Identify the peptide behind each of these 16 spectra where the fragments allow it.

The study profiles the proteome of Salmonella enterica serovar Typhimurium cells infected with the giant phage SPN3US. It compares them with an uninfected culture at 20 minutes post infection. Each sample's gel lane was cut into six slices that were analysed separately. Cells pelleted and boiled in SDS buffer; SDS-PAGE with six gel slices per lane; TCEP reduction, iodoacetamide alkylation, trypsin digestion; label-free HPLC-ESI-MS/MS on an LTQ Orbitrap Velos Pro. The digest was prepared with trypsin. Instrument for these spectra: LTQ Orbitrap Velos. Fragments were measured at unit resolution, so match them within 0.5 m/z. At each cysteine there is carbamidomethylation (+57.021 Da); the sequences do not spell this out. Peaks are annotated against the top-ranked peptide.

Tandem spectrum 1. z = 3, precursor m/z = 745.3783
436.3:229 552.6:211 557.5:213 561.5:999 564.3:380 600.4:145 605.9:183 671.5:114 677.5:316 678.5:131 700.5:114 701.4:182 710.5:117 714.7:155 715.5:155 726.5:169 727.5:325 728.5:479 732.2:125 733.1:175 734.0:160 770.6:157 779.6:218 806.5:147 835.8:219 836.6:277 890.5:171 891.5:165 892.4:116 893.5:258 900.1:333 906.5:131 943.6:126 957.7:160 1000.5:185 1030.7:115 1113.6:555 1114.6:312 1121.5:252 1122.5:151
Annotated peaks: y3 436.3, b10^2 557.5, y9^2 561.5, y4 or b5 564.3, b11^2 605.9, b12^2 671.5, y5 677.5, y5 M+1 678.5, b14-H2O^2 770.6, b14^2 779.6, y6 806.5, y14^2 or b15^2 835.8, y7 893.5, b16^2 900.1, b9 1000.5, b18^2 1030.7, b10 1113.6, b10 M+1 1114.6, y9 1121.5, y9 M+1 1122.5
Plausible peptides:
1. SLLHLTGYDLPMSELQNFR [0.99]
Matched intensity: 60%
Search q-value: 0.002
Order not shown by the fragments: S1-D9, L15-Q16, N17-F18

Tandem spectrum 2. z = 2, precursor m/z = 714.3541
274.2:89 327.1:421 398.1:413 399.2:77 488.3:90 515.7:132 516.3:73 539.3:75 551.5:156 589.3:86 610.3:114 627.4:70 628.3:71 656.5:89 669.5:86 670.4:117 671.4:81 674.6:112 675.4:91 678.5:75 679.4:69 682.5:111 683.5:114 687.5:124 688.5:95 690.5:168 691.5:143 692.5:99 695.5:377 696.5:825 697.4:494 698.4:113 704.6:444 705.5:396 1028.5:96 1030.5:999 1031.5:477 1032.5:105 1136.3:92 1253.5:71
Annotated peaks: y2 274.2, b4 327.1, b5 398.1, b5 M+1 399.2, y4 488.3, y9^2 515.7, y10^2 551.5, y5 589.3, b7 610.3, y12-H2O^2 628.3, y6 690.5, y9 1030.5, y9 M+1 1031.5, b13 1253.5
Plausible peptides:
1. [+26.0157]-AGGDAPDQTTTIVR [0.85]
Matched intensity: 42%
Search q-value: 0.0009
Order not shown by the fragments: A1-D4, P6-D7, T11-I12

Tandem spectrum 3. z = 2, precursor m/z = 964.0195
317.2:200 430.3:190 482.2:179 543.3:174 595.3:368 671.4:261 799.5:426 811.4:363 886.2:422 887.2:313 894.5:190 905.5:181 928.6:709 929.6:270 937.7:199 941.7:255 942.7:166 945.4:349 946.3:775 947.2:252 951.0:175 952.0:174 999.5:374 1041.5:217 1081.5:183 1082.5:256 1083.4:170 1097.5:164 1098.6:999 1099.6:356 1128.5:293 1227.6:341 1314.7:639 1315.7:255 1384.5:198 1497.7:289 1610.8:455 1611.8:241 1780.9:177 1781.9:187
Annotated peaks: y3 317.2, y4 430.3, b5-H2O 482.2, y5 543.3, b6-H2O 595.3, y6 671.4, y7 799.5, b8-H2O 811.4, b9 886.2, y17^2 894.5, y8 928.6, y8 M+1 929.6, b10 999.5, y9 1041.5, y10-NH3 1081.5, y10 1098.6, y10 M+1 1099.6, b11 1128.5, y11 1227.6, y12 1314.7, y12 M+1 1315.7, b13 1384.5, b14 1497.7, b15 1610.8, b15 M+1 1611.8, b17 1780.9, b17 M+1 1781.9
Plausible peptides:
1. [+26.0157]-LGDTSLSEGLEQQLLGLK [0.90]
Matched intensity: 72%
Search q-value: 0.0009
Order not shown by the fragments: G2-L6, G16-L17

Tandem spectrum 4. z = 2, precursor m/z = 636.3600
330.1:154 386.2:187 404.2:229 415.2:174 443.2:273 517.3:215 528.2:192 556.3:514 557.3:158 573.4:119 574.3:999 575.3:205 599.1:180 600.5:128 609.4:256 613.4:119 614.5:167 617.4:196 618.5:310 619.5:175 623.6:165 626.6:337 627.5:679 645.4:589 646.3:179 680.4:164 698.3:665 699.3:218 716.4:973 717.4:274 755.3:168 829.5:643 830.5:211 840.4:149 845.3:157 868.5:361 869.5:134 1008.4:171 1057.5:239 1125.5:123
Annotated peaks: b3 330.1, y3-H2O 386.2, y3 404.2, a4 or y8^2 415.2, b4 443.2, y4 517.3, b5 556.3, y5 574.3, y5 M+1 575.3, b6-H2O 609.4, prec-H2O^2 627.5, y6 645.4, y6 M+1 646.3, b7-H2O 680.4, b7 698.3, y7 716.4, y7 M+1 717.4, b8 755.3, y8 829.5, y8 M+1 830.5, b9 868.5, b9 M+1 869.5, y10 1057.5, b11 1125.5
Plausible peptides:
1. LTDILAAGLQQ[+0.9840]K [0.65]
2. LTDILAAGLQ[+0.9840]QK [0.30]
Positional isomers that this scan does not fully resolve.

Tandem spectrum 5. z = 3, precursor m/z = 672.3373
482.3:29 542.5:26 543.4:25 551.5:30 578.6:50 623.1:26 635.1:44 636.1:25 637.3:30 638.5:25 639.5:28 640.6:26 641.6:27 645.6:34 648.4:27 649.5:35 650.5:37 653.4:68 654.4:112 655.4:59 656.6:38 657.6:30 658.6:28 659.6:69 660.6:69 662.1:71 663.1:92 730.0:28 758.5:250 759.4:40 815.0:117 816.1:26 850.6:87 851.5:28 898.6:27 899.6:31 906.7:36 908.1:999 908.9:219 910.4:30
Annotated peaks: b7-NH3 654.4, b7-NH3 M+1 655.4, y13^2 758.5, y14^2 815.0, y15^2 850.6, y16^2 908.1
Plausible peptides:
1. TVDALGNVHYDDN[+0.9840]QVILK [0.30]
2. TVDALGNVHYDDNQ[+0.9840]VILK [0.25]
Positional isomers that this scan does not fully resolve.

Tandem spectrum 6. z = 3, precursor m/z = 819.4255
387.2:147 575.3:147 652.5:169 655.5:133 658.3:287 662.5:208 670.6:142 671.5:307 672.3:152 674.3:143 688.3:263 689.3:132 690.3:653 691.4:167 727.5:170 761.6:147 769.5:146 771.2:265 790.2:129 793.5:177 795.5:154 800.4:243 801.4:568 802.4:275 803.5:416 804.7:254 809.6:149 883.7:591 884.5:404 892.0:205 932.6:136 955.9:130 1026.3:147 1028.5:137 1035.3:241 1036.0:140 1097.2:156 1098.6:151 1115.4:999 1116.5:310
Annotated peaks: none made
Plausible peptides: not identified

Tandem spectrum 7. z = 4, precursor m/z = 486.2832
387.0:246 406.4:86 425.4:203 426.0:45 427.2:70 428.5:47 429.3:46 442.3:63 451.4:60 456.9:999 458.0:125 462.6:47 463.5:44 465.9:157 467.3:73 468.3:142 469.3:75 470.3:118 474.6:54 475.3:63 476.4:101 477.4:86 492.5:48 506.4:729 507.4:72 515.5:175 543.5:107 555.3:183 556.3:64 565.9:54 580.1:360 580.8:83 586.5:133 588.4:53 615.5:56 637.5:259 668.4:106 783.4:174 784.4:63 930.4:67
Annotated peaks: y10^3 387.0, y7^2 406.4, y11^3 425.4, b4 427.2, b9-H2O^2 or y8^2 456.9, b9^2 465.9, y9^2 506.4, b10^2 515.5, y15^3 543.5, b6 555.3, b6 M+1 556.3, b11^2 565.9, y10^2 580.1, y11^2 637.5, b7 668.4, b8 783.4, b8 M+1 784.4, b9 930.4
Plausible peptides:
1. ALELGAIDFVTKPQLGIR at M+1 [0.99]
Matched intensity: 72%
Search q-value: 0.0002
Order not shown by the fragments: A1-E3, G5-A6, K12-R18

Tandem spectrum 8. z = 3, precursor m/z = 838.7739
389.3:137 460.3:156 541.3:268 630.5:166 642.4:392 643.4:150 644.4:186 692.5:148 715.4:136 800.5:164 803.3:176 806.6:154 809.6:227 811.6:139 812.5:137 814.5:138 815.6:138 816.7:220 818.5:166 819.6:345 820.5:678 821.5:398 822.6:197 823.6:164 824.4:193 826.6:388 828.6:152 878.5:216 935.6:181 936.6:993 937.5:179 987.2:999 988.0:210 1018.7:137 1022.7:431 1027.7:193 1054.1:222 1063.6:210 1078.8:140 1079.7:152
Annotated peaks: y3 389.3, y4 460.3, b5 541.3, b6 642.4, b6 M+1 643.4, y6 644.4, y7 715.4, b16-H2O^2 809.6, b16^2 or b8-H2O 818.5, y8 878.5, b18^2 935.6, y18^2 936.6, y19^2 987.2, b20-H2O^2 1018.7, y20^2 1022.7, b20^2 1027.7, b21-H2O^2 1054.1
Plausible peptides:
1. DIQLATPPQIGEAATEYAALAELK at M+1 [0.45]
2. DIQLATPPQVGEATTEFAALAELK at M+1 [0.45]
The evidence is split between these peptides.

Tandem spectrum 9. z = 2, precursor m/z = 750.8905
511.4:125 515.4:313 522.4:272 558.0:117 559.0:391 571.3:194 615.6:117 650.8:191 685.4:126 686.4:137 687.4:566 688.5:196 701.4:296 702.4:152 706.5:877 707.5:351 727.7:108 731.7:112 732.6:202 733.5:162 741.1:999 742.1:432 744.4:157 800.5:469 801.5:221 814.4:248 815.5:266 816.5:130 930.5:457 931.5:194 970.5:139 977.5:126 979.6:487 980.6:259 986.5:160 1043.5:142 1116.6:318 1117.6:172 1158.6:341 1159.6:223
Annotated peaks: none made
Plausible peptides: unidentified

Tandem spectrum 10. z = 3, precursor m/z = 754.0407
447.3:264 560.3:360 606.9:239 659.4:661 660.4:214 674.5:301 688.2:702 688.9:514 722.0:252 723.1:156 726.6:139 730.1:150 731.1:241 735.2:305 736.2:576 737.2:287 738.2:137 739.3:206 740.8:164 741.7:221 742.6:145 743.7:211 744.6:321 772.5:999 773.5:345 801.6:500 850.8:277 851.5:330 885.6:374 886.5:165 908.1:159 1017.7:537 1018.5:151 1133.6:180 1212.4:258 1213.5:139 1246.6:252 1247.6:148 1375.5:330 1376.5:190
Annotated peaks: y4 447.3, y5 560.3, b11^2 606.9, y6 659.4, y6 M+1 660.4, b12^2 688.2, y19^3 722.0, b13^2 744.6, y7 772.5, y7 M+1 773.5, b14^2 801.6, b15^2 850.8, y8 885.6, y8 M+1 886.5, y18^2 1017.7, b11 1212.4, b11 M+1 1213.5, b12 1375.5, b12 M+1 1376.5
Plausible peptides:
1. [+26.0157]-AEYTPHVDTGDYIIVLNADK [0.25]

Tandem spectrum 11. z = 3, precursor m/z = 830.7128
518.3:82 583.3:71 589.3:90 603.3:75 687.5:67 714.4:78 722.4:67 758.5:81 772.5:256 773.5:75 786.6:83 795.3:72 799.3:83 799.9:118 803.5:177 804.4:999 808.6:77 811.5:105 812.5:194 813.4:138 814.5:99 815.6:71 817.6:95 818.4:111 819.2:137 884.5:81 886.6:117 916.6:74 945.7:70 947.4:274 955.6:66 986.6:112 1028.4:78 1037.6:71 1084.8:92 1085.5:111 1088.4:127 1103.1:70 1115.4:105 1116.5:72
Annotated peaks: y4 518.3, b5 583.3, y5 589.3, b6 714.4, b13^2 772.5, y14-H2O^2 799.9, y8 947.4, b18-H2O^2 1028.4, b18^2 1037.6, b9 1088.4
Plausible peptides:
1. [+26.0157]-ELAGWMCDVLDNINDEATIER [0.35]

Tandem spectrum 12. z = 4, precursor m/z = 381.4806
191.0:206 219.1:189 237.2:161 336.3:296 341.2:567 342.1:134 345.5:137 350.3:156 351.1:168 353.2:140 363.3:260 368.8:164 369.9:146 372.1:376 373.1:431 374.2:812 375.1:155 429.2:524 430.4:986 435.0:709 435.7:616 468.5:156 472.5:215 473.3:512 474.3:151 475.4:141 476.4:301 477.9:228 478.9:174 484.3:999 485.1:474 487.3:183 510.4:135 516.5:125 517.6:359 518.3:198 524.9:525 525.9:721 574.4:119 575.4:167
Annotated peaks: a2 191.0, b2 219.1, b7^2 363.3, y3 374.2, y3 M+1 375.1, y12^3 435.7, y4 473.3, y4 M+1 474.3, b9^2 476.4, b5 484.3, b10^2 525.9, b11^2 575.4
Plausible peptides:
1. AFAHGLKP[+15.9949]IVVINK [0.35]

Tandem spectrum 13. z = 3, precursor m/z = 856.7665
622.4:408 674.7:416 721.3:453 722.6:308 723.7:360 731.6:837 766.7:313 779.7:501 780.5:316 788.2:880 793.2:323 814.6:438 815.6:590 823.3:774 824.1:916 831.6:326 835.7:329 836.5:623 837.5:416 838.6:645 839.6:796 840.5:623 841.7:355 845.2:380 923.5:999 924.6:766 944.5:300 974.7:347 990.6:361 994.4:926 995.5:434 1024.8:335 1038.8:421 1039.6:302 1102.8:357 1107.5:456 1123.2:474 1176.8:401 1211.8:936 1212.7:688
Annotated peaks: y5 622.4, b11^2 674.7, y6 721.3, b12^2 731.6, b13^2 788.2, b14^2 823.3, y7 836.5, y8 923.5, y9 994.4, y9 M+1 995.5, b18^2 1038.8, b19^2 1102.8, y10 1107.5, b21^2 1211.8
Plausible peptides:
1. YLNLLDYSH[+15.9949]NVLLASDVEQFAK [0.65]

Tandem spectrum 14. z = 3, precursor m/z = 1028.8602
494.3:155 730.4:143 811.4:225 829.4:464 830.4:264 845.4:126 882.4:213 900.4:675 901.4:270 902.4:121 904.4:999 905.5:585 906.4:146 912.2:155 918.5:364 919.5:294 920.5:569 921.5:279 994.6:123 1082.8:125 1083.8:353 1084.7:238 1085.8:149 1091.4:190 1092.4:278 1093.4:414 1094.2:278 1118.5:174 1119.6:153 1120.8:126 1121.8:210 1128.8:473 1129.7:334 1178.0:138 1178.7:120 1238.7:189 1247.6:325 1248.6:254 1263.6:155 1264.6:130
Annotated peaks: y4 494.3, b7 730.4, y8 904.4, y8 M+1 905.5, b21^2 1091.4, y10 1118.5, y10 M+1 1119.6, y21^2 1121.8, y22^2 1178.0, y11 1247.6, y11 M+1 1248.6
Plausible peptides:
1. DTGTIEIIAPLSGEIVN[+0.9840]IEDVPDVVFAEK [0.70]

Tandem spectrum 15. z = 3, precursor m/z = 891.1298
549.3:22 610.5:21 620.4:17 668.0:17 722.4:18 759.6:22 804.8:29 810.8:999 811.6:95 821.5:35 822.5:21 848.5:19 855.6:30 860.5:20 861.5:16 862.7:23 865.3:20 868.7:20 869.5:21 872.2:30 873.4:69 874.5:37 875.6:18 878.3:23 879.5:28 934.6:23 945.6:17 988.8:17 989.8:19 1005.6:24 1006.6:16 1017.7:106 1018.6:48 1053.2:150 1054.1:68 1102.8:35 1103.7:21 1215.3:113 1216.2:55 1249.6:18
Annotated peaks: b5-H2O 549.3, y22^3 810.8, y18^2 1017.7, y19^2 1053.2, y20^2 1102.8, y22^2 1215.3
Plausible peptides:
1. EIPQVAGSLEEALN[+0.9840]ALDLDREFLK [0.80]

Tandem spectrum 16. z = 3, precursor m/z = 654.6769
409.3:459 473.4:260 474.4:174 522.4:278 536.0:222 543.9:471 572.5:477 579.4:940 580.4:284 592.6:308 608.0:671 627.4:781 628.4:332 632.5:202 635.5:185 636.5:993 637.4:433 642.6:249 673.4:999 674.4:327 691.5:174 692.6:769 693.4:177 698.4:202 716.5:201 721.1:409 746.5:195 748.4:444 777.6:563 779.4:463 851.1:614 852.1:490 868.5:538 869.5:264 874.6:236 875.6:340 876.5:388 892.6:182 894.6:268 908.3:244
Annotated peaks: y4 473.4, b10^2 543.9, b11^2 572.5, b12^2 608.0, b13^2 636.5, y5-H2O 673.4, y5-H2O M+1 674.4, y5 691.5, b6 698.4, y6 748.4, b8 868.5, b8 M+1 869.5, y16^2 875.6, y8 876.5
Plausible peptides:
1. IVNELEGIFAGAGW[+31.9898]NVIK [0.40]